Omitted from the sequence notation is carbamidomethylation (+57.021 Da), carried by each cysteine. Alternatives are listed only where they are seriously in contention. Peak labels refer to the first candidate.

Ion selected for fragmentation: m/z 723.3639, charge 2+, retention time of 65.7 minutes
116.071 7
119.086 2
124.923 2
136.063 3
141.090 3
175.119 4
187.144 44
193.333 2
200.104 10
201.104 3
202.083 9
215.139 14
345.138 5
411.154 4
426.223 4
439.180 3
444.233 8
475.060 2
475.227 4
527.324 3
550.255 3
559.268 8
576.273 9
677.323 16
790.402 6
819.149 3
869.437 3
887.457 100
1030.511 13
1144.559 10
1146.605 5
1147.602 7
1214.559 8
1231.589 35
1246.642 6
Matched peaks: 887.46: y8 | 187.14: a2 | 1231.59: y11 | 677.32: y6 | 215.14: b2 | 1030.51: y9 | 1144.56: y10 | 202.08: int(SN) | 576.27: y5 | 1214.56: y11-NH3 | 444.23: y8 2+ | 559.27: b5 | 790.40: y7 | 345.14: int(SNE[Methyl]) | 175.12: y1 | 475.23: y4 | 869.44: y8-H2O
Best candidate: TISNE[Methyl]PLTTGNER - 0.90
PTMs: methylation on E5; Molecular formula: C59H100N18O24; Theoretical neutral mass: 1444.7158 Da; Mass error: -1.8 ppm; Matched intensity: 81%; Bond coverage: 9 of 12; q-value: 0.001; Measured neutral mass: 1444.713 Da; Order taken from the database: T1-I2, G10-E12

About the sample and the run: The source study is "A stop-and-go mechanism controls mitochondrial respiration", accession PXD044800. Sample organism: Saccharomyces cerevisiae. Conditions of this sample: material: mitochondria. Protein digestion was performed with trypsin. Run on Orbitrap Exploris 480.